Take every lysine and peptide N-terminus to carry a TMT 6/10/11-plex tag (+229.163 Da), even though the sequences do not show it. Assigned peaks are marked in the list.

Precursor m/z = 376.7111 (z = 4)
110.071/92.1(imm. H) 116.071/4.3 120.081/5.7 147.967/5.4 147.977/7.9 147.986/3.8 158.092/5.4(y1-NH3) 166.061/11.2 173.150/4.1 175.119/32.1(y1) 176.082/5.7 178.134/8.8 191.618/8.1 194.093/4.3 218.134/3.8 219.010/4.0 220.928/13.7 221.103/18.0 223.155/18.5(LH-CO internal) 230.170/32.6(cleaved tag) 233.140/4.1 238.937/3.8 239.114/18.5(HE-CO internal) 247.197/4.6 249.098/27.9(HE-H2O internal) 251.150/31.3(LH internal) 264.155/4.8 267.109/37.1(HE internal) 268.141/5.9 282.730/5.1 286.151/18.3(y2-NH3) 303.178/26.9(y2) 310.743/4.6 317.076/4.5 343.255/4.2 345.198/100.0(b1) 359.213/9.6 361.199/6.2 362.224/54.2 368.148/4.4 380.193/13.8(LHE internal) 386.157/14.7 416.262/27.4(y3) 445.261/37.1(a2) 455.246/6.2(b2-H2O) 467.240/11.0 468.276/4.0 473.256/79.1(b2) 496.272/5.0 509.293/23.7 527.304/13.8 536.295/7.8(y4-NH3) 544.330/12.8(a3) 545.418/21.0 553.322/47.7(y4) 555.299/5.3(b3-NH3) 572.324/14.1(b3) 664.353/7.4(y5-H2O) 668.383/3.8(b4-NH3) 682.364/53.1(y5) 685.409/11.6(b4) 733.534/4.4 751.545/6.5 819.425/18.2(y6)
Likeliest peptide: DQVLHEHIQR - high, 99%
Modifications: only the fixed ones
Calculated mass: 1502.8157 Da
Share of listed intensity explained: 70%
Bonds covered: 9 of 9

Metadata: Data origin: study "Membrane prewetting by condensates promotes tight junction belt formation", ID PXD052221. Sample organism: Canis lupus familiaris. The proteins underwent trypsin digestion. Measurements were performed with Orbitrap Fusion Lumos as the instrument.